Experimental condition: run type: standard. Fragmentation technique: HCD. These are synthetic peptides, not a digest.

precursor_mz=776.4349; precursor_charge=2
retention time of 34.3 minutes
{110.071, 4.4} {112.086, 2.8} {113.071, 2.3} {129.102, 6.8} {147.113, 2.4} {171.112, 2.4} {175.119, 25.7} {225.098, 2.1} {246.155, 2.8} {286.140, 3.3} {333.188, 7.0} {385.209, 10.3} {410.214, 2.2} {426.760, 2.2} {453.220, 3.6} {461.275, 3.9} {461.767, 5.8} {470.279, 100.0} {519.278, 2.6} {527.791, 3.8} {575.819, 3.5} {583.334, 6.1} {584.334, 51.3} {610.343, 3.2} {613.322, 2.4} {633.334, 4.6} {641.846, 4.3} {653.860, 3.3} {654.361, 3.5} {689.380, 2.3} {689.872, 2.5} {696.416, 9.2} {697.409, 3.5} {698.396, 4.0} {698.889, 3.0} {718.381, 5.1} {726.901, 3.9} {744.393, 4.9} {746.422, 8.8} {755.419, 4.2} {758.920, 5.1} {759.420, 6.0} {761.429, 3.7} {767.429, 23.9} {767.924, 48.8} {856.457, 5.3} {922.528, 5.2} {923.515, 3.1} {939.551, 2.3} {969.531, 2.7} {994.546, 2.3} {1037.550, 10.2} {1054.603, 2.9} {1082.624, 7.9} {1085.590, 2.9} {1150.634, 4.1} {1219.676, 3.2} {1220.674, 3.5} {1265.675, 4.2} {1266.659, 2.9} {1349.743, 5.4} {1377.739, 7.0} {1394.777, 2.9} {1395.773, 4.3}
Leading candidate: VGLDIDSRLIHSAR
Probability correct: 99%
Alternatives: none
Error: +1.5 ppm; Share of listed intensity explained: 86%; Backbone bonds with an ion: 13 of 13; Order not shown by the fragments: none
Assignments:
y1: 175.119
y2: 246.155
y3: 333.188
y5: 583.334
y6: 696.416
y7^2: 426.760
y8: 939.551
y8^2: 470.279
y9^2: 527.791
y10^2: 584.334
y11^2: 641.846
y12: 1395.773
y12^2: 698.396
y13^2: 726.901
b4: 385.209
b6: 613.322
b8: 856.457
b9: 969.531
b10: 1082.624
b11: 1219.676
b11^2: 610.343
b12^2: 653.860
b13: 1377.739
b13^2: 689.380
y4-NH3: 453.220
y8-NH3: 922.528
y8-H2O^2: 461.275
y8-NH3^2: 461.767
y9-NH3: 1037.550
y9-NH3^2: 519.278
y10-NH3: 1150.634
y10-NH3^2: 575.819
y11-NH3: 1265.675
y11-NH3^2: 633.334
y12-NH3^2: 689.872
y13-NH3^2: 718.381
a2: 129.102
parent-H2O^2: 767.429
parent-NH3^2: 767.924
internal GL: 171.112
internal HS: 225.098
internal GLD: 286.140
imm H: 110.071
imm R-NH3: 112.086
b12^2 isotope: 654.361
b11 isotope: 1220.674